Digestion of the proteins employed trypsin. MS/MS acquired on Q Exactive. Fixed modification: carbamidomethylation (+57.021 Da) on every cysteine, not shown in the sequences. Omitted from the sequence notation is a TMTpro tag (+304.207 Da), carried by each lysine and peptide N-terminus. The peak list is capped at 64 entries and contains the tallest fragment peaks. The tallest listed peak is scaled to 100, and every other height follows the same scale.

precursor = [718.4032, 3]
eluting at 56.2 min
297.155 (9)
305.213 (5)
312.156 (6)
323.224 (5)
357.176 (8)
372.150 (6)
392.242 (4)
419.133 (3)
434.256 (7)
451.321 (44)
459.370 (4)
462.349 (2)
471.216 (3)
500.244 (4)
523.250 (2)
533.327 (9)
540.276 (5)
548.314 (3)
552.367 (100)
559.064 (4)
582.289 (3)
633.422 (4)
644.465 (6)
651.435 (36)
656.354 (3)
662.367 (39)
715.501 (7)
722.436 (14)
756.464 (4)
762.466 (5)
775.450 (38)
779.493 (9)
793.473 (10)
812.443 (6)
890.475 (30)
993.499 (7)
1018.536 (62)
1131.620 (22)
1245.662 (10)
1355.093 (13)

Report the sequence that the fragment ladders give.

The precursor ion at m/z 718.4032 carries charge 3+, so its neutral mass is 2152.188 Da.

y ladder from the C-terminus, baseline water + proton = 19.018:
y1 451.321: +432.303 = K(+304.21)
y2 552.367: +101.046 = T
y3 651.435: +99.068 = V
y4 779.493: +128.058 = Q
Mass difference, last y ion to MH+: 1373.70 = unidentified residues

b fragments, read from the N-terminus, starting with one proton (1.007):
b1 434.256: +433.249 = E with the terminal +304.21
b2 533.327: +99.071 = V
b3 662.367: +129.040 = E
b4 775.450: +113.083 = L/I
b5 890.475: +115.025 = D
b6 1018.536: +128.061 = Q
b7 1131.620: +113.084 = L/I
b8 1245.662: +114.042 = N

From b 1245.662, y 779.493 and the neutral mass: 129.05 = E

Assigned peptide EVEIDQLNEQVTK, theoretical mass 2152.187 Da. These steps cannot tell L from I.

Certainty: confident, 99%
Fragment ions:
  552.367 y2
  1018.536 b6
  451.321 y1
  662.367 b3
  775.450 b4
  651.435 y3
  890.475 b5
  1131.620 b7
  1245.662 b8
  533.327 b2
  779.493 y4
  357.176 IDQ internal
  434.256 b1
  372.150 NEQ internal
  305.213 cleaved tag
  762.466 y4-NH3
  633.422 y3-H2O
  471.216 DQLN internal